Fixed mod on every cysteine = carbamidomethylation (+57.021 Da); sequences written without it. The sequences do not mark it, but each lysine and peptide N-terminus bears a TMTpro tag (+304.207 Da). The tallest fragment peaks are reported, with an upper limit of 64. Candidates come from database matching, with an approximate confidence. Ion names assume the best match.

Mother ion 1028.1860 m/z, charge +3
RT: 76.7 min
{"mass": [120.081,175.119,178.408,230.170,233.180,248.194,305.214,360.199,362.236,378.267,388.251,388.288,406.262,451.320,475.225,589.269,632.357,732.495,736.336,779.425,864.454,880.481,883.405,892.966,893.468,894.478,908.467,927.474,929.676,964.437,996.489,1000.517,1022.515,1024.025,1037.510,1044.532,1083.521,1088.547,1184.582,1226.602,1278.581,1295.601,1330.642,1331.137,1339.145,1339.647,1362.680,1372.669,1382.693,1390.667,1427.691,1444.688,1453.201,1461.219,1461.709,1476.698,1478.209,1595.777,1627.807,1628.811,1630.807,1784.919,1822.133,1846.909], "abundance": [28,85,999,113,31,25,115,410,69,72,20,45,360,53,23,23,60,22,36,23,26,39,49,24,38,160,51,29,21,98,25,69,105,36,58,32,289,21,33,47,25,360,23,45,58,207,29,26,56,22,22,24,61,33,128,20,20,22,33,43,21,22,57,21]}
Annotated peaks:
y1 +R	175.119
y3 +GQ	360.199
y4 +D	475.225
y5 +N	589.269
y6 +F	736.336
y7 +F	883.405
y8 +L	996.489
y9 +S	1083.521
y11 +PD	1295.601
y12++ +K	864.454
y13 +G	1784.919
y13++	892.966
y20++	1339.145
b1 +T	406.262
b3 +PE	632.357
b4 +F	779.425
b5 +E	908.467
b6 +E	1037.510
b7 +F	1184.582
b10++ +NGK	894.478
b12++ +PD	1000.517
y11-NH3	1278.581
y20-NH3++	1330.642
a1	378.267
p-NH3+++	1022.515
F immonium	120.081
cleaved tag	305.214
y13++ M+1	893.468
y20-NH3++ M+1	1331.137
Peptide call: TPEFEEFNGKPDSLFFNDGQR [99%]
Mods: only the fixed ones
Precursor error: +1.1 ppm
Explained intensity: 51%
Bonds covered: 17 of 20
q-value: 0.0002

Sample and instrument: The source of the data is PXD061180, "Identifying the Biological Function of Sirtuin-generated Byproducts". Organism of origin: Homo sapiens. Sample details: strain: HCT116; material: cell lysate; extract: soluble fraction after 48-58 °C heat gradient; multiplexed treatments: water control, O-acetyl-ADP-ribose, ADP-ribose, nicotinamide, NAD, AMP (1 mM each). Digest: trypsin. These are HCD spectra acquired on Orbitrap Fusion Lumos.